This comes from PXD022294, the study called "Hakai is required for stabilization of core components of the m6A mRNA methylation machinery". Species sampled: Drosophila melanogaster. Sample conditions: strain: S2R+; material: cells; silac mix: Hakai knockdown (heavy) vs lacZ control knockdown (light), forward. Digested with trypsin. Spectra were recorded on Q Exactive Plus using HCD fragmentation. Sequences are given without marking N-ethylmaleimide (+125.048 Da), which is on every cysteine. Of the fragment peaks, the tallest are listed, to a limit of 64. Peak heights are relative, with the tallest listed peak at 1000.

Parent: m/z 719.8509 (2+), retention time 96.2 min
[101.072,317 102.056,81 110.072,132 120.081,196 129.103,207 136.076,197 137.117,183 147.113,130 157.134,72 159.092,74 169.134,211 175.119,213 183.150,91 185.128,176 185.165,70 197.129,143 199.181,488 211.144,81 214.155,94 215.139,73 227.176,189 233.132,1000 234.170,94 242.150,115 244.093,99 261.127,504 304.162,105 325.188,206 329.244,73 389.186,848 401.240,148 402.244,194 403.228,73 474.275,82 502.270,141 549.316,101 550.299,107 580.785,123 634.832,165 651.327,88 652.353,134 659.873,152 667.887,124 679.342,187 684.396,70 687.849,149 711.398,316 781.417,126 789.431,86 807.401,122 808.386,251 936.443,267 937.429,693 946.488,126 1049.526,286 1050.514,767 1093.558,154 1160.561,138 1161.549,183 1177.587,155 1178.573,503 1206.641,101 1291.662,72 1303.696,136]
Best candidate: M(ox)LQIEEEFVQ(deam)R
Reliability: very strong, 99%
Chemical formula: C62H99N15O22S | Calculated monoisotopic mass: 1437.6810 Da | Precursor error: +4.4 ppm | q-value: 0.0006 | Organism: Drosophila melanogaster | Observed mass: 1437.687 Da | Residues whose order the peaks leave open: none
Marked peaks: 101.072 -> Q immonium, 102.056 -> E immonium, 120.081 -> F immonium, 175.119 -> y1, 197.129 -> b2-CH4SO, 214.155 -> internal-LQ-CO, 233.132 -> a2, 242.150 -> internal-LQ, 261.127 -> b2, 304.162 -> y2, 325.188 -> b3-CH4SO, 389.186 -> b3, 403.228 -> y3, 474.275 -> a4, 502.270 -> b4, 550.299 -> y4, 580.785 -> y9-H2O++, 679.342 -> y5, 687.849 -> parent-CH4SO++, 808.386 -> y6, 937.429 -> y7, 1050.514 -> y8, 1160.561 -> y9-H2O, 1161.549 -> y9-NH3, 1178.573 -> y9, 1291.662 -> y10